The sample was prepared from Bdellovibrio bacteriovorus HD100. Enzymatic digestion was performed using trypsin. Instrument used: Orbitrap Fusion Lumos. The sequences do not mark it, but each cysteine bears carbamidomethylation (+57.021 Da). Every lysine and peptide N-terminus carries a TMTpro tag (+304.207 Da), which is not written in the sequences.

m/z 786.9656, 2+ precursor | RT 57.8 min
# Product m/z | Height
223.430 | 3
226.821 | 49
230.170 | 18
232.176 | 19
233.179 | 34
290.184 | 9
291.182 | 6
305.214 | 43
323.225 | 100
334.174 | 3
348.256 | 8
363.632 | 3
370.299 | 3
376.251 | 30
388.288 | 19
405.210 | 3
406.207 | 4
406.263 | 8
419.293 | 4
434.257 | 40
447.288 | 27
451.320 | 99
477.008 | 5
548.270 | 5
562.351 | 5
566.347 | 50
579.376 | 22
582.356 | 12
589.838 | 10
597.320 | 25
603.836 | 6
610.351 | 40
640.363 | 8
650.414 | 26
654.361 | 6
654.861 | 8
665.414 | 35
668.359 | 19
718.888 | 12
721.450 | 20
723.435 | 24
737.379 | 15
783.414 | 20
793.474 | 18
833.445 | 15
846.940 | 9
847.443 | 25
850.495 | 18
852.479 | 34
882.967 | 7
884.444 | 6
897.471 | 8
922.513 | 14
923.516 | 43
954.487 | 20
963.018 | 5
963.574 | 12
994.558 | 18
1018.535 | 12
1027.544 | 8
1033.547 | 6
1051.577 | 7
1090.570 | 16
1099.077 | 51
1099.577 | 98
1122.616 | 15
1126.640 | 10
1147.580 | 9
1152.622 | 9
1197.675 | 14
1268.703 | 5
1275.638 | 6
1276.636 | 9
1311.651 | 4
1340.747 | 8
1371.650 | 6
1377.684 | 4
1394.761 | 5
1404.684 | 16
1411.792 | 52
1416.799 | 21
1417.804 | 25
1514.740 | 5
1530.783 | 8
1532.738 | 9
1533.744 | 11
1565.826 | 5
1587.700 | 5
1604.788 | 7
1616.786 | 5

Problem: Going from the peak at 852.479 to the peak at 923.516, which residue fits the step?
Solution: Observed 71.037, residue mass 71.037, matched to alanine (A).

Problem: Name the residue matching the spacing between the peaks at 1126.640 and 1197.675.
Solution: The gap amounts to 71.035; the matching residue is alanine (A) at residue mass 71.037.

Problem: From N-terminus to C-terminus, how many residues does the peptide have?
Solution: Its length is 9 residues.

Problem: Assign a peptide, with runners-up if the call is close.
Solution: AAYLEAAQK (confidence 99%)

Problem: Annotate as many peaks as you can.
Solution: y1 +K at 451.320, y2 +Q at 579.376, y3 +A at 650.414, y4 +A at 721.450, y5 +E at 850.495, y6 +L at 963.574, y7 +Y at 1126.640, y8 +A at 1197.675, b1 +A at 376.251, b2 +A at 447.288, b3 +Y at 610.351, b4 +L at 723.435, b5 +E at 852.479, b6 +A at 923.516, b7 +A at 994.558, b8 +Q at 1122.616, y2-NH3 at 562.351, a1 at 348.256, a2 at 419.293, a3 at 582.356, tag ion at 305.214

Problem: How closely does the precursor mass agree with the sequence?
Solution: Since the calculated m/z is 786.9657, the error works out to -0.1 ppm.

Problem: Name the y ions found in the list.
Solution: y1, y2, y3, y4, y5, y6, y7 and y8.